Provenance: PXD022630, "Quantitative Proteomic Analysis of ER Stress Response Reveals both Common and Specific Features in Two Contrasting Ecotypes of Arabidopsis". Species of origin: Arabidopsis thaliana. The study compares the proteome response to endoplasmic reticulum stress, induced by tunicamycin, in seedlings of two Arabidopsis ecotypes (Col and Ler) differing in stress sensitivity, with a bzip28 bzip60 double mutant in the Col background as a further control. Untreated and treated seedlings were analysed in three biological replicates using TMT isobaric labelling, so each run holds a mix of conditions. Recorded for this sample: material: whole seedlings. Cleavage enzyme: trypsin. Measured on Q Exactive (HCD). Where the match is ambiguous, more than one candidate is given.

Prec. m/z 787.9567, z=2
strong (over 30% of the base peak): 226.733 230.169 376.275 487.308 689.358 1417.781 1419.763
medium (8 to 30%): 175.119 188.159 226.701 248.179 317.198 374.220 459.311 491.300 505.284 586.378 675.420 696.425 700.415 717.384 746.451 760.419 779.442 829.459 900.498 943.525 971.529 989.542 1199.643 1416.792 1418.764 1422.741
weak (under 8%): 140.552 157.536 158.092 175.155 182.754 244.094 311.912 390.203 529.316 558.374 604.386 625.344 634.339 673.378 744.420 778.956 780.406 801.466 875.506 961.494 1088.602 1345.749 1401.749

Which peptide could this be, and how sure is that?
{"(+229.16)-SGLVNEAAIDK(+229.16)": 0.99}

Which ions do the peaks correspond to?
230.169 → intact tag
376.275 → y1
487.308 → b3
829.459 → b6
586.378 → b4
971.529 → b8
989.542 → y7
900.498 → b7
491.300 → y2
459.311 → a3
1199.643 → b10
675.420 → y4
374.220 → b2
746.451 → y5
317.198 → b1
700.415 → b5
779.442 → precursor-NH3(2+)
943.525 → a8
558.374 → a4
604.386 → y3
1088.602 → y8
801.466 → a6
875.506 → y6
244.094 → internal NE
778.956 → precursor-H2O(2+)

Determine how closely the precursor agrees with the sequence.
Calc. m/z 787.9613, error -5.9 ppm.

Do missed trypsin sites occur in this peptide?
No, none.

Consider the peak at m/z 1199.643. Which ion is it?
m/z: 1199.643 | Ion: b10 | Description: the first 10 residues (SGLVNEAAID), charge 1+

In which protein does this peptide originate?
Beta-D-xylosidase 4 (BXL4, Q9FLG1), residues 355 to 365 (other genes whose proteins hold it: 3).